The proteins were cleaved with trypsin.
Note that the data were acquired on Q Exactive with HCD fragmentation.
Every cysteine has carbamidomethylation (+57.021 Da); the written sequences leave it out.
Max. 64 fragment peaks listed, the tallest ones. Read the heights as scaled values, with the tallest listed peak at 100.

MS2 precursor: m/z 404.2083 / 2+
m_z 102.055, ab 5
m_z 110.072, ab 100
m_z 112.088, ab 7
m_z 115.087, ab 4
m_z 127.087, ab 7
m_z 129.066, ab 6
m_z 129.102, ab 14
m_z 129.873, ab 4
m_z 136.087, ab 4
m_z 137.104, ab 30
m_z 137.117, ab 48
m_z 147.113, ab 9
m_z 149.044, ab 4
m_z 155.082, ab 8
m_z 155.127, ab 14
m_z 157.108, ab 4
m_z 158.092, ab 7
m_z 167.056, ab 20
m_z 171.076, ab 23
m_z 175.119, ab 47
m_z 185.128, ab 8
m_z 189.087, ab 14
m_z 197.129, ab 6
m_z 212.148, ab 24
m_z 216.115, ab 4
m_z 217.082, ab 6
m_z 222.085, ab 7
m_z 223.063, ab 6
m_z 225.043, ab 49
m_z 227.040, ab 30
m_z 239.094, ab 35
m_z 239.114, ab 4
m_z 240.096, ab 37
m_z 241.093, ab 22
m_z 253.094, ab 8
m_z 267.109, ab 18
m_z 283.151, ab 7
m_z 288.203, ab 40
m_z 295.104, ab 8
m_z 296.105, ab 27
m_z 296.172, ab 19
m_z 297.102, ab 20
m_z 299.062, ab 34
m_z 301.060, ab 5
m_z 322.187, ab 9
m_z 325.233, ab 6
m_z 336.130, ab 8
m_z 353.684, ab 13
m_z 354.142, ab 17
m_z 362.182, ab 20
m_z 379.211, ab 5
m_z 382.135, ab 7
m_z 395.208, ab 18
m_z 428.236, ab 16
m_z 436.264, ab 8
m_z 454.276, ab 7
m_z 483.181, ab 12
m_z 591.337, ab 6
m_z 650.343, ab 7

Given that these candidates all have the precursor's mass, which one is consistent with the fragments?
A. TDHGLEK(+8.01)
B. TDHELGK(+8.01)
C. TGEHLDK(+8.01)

B fits best. Matched b and y fragment ions: 7 for A, 10 for B and 2 for C.

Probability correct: 99%
Peak assignments:
y1 +K(+8.01): 155.13
y2 +G: 212.15
y3 +L: 325.23
y4 +E: 454.28
y5 +H: 591.34
y5++: 296.17
y6++ +D: 353.68
b2 +TD: 217.08
b3 +H: 354.14
b4 +E: 483.18
y1-H2O: 137.12
y4-H2O: 436.26
b3-H2O: 336.13
a2: 189.09
parent-H2O++: 395.21
DHE internal: 382.14
imm E: 102.06
imm H: 110.07